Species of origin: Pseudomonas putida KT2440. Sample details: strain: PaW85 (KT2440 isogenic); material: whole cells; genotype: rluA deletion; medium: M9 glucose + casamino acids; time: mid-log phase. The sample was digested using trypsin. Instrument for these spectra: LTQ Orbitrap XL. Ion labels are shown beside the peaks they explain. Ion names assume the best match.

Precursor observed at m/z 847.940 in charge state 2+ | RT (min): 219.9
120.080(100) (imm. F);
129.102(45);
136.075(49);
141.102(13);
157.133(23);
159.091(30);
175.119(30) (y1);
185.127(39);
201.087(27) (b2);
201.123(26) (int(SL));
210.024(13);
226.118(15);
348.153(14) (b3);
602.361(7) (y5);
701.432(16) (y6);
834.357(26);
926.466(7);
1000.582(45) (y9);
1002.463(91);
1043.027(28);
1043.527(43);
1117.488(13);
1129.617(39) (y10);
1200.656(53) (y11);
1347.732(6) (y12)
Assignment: EAFFAEADIVSLNLR [99%]
Calculated monoisotopic mass: 1693.8675 Da
Explained intensity: 45%
Cleavages seen: 8 of 14
From protein: D-isomer specific 2-hydroxyacid dehydrogenase family protein (PP_2533, Q88JW4)
Residues: 193-207
Protein's organism: Pseudomonas putida
Residues the ladder does not order: E1-A2, A7-I9, S11-L14